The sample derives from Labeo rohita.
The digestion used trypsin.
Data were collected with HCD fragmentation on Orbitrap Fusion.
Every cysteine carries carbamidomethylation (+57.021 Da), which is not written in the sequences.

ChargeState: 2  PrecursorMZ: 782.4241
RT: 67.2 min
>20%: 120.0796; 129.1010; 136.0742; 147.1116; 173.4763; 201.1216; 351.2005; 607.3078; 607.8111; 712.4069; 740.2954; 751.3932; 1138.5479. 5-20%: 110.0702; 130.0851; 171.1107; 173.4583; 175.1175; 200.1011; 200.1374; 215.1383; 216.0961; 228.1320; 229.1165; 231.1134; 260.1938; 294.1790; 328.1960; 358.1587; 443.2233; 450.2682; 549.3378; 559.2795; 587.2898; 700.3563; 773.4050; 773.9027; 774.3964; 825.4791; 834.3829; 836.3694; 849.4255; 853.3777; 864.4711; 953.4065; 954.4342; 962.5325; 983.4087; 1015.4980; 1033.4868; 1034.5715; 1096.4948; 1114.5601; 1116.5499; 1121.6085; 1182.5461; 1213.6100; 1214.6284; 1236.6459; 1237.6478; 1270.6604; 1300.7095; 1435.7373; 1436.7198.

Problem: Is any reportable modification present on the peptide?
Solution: No modifications to list.

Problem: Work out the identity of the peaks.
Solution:
120.0796: imm F
129.1010: y(1)-H2O
130.0851: y(1)-NH3
147.1116: y(1)
200.1374: b(2)
294.1790: y(2)
328.1960: b(3)
351.2005: y(3)
443.2233: b(4)
450.2682: y(4)
549.3378: y(5)
700.3563: b(7)
751.3932: y(7)
773.4050: precursor-H2O++
773.9027: precursor-NH3++
864.4711: y(8)
1015.4980: b(10)
1034.5715: y(10)
1114.5601: b(11)
1121.6085: y(11)
1213.6100: b(12)
1236.6459: y(12)
1237.6478: y(12) M+1
1270.6604: b(13)
1435.7373: y(14)

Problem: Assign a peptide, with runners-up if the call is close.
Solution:
1) KAQDSGLLSDVVGFK (0.99)